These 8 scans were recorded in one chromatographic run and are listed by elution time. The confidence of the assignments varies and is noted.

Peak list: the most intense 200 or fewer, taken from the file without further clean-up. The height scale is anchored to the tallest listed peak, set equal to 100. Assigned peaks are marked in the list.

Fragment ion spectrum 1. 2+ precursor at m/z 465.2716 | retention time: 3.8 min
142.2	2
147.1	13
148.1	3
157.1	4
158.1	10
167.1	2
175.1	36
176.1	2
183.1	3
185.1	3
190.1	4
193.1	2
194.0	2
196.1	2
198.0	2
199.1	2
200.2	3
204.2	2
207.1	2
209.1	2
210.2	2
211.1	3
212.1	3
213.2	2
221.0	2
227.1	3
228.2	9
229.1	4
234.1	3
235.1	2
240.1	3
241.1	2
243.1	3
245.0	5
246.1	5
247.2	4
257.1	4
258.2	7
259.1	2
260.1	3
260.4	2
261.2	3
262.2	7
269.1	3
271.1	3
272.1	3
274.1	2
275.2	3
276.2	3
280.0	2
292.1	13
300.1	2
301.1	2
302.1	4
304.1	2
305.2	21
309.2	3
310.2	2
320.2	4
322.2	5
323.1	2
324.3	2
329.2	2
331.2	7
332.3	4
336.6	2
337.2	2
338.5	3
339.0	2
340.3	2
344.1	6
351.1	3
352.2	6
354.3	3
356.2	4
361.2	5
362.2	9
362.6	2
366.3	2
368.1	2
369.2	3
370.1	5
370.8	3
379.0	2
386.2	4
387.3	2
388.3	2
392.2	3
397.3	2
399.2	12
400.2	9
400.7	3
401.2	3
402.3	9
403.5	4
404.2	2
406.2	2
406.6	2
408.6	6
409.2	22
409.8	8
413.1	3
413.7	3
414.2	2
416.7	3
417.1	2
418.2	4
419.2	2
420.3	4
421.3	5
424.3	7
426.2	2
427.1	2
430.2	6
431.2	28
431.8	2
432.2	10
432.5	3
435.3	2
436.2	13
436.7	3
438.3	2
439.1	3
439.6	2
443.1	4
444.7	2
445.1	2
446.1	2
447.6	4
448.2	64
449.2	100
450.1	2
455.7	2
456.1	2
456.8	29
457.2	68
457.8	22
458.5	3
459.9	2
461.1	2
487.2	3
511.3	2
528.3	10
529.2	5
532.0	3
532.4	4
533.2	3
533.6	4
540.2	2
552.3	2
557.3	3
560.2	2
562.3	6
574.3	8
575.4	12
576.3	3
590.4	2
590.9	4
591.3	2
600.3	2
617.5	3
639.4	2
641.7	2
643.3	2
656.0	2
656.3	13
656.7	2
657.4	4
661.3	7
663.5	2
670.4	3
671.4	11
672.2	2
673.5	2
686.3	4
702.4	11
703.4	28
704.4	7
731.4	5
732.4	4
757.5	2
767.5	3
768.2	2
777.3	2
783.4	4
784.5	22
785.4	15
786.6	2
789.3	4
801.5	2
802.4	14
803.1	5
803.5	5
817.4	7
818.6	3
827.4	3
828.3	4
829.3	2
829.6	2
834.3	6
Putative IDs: unassigned

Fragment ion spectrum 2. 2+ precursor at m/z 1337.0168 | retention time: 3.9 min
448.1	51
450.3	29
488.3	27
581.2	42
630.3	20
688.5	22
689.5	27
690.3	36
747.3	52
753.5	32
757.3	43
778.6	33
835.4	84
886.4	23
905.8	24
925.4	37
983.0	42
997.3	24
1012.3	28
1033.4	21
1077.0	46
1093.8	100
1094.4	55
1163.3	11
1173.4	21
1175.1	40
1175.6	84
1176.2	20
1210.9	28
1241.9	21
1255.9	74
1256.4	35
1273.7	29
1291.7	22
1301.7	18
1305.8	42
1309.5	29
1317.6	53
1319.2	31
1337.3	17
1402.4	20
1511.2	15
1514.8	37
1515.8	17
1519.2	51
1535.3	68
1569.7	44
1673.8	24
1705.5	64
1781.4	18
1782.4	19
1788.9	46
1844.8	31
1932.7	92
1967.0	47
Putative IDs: unidentified

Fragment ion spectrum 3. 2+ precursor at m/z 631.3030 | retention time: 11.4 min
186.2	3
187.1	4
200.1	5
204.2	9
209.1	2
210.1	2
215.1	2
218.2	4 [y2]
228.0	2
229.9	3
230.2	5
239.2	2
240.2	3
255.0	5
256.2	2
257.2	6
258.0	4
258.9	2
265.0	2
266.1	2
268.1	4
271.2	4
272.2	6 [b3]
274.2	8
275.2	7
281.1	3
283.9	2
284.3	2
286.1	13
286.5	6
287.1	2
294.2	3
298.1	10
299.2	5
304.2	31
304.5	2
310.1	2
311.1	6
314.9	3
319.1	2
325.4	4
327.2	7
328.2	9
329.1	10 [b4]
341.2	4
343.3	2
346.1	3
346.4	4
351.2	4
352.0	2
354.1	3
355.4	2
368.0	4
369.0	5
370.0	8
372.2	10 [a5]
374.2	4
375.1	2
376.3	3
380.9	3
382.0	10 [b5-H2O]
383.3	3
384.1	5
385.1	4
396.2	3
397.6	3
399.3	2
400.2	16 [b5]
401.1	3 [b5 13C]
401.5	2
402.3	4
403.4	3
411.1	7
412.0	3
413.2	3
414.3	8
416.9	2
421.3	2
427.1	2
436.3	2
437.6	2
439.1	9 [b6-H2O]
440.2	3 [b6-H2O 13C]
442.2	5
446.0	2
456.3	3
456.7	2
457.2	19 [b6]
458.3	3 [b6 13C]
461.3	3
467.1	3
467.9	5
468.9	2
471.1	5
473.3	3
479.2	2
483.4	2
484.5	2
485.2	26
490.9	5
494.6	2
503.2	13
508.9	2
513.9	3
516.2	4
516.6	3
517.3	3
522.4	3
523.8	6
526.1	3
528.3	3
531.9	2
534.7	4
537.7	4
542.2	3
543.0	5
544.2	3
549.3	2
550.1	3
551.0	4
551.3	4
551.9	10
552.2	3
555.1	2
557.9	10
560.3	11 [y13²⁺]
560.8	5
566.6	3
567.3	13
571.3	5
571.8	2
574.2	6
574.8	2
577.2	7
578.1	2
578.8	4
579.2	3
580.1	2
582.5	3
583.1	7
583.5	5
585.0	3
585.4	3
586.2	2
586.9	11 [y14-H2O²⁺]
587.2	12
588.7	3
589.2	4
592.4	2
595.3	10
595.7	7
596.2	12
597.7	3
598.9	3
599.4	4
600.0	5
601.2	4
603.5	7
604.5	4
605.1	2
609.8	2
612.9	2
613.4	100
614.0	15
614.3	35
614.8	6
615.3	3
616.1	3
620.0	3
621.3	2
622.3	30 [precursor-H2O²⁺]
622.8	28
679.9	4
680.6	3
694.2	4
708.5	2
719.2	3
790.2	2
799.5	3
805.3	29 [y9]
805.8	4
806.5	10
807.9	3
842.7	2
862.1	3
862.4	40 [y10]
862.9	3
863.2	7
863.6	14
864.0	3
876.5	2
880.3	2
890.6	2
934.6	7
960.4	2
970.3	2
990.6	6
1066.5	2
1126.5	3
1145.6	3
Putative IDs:
  AAEGAGPSASSTGAK, favoured, 75%

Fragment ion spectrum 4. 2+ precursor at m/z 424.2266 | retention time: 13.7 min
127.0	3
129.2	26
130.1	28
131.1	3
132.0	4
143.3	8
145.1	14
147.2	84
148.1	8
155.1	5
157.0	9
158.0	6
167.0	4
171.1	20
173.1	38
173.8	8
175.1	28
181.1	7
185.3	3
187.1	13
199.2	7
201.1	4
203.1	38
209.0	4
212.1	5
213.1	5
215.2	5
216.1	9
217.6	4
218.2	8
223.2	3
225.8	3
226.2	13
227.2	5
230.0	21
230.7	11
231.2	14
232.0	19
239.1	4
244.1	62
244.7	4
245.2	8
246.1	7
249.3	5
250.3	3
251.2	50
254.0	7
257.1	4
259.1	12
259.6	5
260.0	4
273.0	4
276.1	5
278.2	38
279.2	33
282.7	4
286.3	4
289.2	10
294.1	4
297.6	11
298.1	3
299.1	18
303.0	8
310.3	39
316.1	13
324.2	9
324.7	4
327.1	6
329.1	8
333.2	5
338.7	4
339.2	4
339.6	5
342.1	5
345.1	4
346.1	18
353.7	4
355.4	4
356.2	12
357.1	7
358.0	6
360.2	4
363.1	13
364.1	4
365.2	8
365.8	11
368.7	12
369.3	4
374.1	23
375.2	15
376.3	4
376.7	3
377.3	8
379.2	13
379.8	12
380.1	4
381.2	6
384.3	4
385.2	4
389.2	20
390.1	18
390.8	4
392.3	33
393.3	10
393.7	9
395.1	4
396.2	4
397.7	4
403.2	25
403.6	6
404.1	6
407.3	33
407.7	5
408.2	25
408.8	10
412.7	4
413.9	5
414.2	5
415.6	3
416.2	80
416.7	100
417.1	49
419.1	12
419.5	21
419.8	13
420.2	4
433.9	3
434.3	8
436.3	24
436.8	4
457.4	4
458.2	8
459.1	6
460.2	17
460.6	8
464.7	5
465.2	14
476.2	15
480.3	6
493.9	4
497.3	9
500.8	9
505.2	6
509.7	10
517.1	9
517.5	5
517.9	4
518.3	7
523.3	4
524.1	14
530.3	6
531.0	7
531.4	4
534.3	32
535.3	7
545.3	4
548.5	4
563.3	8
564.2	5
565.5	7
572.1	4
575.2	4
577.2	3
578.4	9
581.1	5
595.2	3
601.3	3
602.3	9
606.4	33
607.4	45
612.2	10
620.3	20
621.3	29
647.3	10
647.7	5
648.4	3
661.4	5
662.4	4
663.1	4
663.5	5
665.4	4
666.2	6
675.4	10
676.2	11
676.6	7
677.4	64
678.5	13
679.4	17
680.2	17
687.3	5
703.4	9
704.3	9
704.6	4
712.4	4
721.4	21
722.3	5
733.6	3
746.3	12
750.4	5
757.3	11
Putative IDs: no confident match

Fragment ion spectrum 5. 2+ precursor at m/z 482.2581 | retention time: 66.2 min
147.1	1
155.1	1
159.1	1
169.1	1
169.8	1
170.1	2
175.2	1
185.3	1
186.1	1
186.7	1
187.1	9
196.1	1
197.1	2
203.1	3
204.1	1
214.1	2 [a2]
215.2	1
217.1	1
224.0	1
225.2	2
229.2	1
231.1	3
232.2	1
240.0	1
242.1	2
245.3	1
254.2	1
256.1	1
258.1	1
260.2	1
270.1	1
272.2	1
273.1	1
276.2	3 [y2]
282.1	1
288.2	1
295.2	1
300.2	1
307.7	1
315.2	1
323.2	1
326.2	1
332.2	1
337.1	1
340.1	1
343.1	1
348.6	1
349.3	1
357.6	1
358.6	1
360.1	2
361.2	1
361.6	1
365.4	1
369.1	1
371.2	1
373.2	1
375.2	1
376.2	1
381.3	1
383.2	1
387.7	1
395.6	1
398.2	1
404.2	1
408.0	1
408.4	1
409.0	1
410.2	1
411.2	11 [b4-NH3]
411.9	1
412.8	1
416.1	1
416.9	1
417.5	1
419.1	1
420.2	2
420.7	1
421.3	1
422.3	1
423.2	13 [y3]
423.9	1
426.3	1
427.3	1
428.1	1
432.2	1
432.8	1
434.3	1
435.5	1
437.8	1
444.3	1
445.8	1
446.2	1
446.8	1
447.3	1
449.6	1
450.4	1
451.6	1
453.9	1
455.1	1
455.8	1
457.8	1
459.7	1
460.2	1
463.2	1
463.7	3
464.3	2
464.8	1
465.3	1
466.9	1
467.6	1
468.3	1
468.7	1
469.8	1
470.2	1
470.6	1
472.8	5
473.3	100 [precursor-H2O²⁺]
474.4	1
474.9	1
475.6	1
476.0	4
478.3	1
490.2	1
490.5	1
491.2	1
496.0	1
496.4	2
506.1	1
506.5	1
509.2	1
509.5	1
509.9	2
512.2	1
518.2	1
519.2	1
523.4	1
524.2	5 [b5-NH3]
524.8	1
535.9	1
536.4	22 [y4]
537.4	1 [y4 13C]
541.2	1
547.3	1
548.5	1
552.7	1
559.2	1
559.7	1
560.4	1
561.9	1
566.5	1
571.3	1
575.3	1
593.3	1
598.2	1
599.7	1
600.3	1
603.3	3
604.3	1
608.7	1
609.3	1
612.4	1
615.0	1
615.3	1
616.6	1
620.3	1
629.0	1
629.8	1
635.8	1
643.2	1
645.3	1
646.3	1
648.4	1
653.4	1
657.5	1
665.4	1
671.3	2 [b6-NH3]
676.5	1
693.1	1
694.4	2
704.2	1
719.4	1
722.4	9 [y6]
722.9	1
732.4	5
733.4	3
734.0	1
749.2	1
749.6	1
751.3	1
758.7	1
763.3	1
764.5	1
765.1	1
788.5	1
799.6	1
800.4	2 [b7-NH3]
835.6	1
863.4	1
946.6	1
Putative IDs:
  QLGEIFEK, probable, 90%
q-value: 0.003

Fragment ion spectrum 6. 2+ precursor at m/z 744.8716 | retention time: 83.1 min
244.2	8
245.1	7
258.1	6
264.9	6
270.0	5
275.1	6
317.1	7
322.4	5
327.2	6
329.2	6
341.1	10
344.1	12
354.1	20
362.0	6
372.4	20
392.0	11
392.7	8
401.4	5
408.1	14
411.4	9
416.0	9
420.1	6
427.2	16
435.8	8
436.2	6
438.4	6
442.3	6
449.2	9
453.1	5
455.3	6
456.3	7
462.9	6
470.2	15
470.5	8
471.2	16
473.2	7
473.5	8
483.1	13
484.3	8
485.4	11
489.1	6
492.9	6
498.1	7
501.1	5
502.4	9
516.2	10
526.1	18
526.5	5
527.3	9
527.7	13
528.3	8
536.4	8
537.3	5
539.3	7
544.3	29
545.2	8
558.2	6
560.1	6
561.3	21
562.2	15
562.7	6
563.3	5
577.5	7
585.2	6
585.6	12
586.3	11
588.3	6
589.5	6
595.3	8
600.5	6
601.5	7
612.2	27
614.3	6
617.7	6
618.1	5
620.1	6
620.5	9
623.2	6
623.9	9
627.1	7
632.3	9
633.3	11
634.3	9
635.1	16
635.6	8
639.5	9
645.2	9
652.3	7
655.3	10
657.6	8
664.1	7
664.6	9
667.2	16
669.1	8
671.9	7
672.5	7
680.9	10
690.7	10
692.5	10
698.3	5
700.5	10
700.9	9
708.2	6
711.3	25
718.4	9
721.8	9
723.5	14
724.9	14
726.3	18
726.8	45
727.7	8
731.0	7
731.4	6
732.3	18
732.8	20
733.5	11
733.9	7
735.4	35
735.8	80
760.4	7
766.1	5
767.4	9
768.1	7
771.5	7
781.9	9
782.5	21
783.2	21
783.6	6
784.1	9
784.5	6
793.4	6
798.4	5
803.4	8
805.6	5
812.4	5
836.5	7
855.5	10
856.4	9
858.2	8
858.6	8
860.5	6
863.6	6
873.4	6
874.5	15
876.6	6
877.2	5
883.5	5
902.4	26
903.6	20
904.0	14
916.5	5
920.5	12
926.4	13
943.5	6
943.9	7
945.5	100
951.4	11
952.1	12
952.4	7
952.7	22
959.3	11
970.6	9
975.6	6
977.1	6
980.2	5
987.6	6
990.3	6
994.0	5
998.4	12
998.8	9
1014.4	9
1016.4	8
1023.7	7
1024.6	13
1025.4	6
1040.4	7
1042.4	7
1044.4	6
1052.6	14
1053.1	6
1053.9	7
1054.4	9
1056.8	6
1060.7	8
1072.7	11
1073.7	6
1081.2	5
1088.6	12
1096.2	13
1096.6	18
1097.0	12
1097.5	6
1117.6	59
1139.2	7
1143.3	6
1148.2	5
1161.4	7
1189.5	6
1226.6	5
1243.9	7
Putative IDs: no peptide assigned

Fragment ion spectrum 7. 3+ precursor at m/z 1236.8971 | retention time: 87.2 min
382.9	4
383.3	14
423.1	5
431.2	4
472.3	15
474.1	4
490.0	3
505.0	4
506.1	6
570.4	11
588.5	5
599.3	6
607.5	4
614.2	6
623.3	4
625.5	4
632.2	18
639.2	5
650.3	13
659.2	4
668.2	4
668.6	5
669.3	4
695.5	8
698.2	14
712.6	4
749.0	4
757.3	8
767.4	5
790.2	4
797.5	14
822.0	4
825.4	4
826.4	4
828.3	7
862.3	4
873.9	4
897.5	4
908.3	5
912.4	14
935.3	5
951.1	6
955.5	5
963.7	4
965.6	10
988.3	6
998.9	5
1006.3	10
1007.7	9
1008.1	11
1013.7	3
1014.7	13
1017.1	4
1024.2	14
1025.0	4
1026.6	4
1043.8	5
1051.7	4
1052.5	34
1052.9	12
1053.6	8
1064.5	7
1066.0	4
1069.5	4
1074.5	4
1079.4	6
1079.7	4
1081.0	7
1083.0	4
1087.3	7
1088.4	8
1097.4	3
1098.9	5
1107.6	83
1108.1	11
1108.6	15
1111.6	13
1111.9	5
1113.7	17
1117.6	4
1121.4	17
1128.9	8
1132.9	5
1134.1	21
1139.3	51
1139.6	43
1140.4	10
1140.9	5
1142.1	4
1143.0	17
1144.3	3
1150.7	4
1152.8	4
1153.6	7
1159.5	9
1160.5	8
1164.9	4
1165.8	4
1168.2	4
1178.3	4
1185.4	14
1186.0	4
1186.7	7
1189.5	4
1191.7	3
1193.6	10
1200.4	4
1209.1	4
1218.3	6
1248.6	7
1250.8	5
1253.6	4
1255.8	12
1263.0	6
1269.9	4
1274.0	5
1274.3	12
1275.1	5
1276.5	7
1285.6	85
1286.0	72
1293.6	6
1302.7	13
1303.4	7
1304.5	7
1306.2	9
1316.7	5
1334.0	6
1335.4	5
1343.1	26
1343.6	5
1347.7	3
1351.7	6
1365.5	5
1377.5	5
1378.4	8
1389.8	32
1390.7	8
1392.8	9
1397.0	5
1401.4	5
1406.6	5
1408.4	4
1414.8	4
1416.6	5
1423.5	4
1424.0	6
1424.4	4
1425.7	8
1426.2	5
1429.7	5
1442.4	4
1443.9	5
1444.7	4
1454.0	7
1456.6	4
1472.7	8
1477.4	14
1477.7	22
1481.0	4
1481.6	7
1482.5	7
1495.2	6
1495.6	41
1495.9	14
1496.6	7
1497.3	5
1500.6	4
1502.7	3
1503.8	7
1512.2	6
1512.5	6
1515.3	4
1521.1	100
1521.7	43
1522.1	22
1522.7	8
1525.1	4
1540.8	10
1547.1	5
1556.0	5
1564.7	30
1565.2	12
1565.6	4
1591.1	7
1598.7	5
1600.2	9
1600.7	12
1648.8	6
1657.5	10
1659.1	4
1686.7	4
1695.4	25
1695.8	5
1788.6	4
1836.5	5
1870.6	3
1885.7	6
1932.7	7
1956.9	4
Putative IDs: no confident match

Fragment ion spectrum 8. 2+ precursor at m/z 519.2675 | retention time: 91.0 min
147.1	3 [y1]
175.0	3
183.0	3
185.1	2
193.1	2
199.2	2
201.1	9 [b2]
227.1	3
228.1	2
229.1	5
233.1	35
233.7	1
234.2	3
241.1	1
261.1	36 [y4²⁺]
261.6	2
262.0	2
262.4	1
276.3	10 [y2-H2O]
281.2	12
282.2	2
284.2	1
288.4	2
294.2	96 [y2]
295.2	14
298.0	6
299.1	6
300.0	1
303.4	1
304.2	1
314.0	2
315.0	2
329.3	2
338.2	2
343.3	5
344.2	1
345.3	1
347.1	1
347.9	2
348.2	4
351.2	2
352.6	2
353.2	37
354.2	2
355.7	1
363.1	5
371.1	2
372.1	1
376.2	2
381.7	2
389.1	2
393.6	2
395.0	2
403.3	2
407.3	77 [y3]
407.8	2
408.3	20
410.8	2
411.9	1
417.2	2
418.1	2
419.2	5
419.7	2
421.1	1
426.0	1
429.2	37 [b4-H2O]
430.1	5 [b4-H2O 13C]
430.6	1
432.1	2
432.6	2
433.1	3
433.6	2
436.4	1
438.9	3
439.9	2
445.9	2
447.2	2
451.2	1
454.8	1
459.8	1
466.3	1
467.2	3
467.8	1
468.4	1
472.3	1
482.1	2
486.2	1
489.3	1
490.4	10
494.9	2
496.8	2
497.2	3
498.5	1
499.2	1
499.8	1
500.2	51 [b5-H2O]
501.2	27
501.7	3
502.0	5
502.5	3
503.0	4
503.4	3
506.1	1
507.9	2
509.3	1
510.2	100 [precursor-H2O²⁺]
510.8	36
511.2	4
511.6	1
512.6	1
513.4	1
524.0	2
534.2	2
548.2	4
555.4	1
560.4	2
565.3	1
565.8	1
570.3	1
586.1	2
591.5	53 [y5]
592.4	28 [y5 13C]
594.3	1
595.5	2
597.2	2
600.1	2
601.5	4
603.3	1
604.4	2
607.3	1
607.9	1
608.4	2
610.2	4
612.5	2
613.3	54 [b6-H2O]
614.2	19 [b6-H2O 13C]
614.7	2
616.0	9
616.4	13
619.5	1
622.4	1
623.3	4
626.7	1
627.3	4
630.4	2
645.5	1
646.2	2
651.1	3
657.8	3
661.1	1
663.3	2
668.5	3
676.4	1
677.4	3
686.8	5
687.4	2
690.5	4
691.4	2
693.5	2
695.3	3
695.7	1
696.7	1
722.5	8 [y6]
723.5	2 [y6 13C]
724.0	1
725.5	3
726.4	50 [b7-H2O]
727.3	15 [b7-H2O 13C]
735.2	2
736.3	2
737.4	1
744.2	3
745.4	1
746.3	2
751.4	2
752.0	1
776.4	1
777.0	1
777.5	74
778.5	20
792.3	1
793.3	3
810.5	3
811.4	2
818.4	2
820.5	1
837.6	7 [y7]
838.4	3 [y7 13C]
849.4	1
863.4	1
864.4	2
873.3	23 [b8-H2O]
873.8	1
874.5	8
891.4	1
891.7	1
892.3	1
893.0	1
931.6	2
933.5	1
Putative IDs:
  EADMALLFK, secure, 99%
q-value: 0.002

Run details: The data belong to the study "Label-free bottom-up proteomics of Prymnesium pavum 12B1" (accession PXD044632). Species: Prymnesium parvum. The sample: strain: 12B1; material: lyophilized cell pellet; extract: tryptic peptides (urea/SDS lysate). Proteins were proteolysed with trypsin. Acquisition details: instrument Orbitrap Fusion, fragmentation CID. Fragment masses are of low resolution, good to about 0.5 m/z.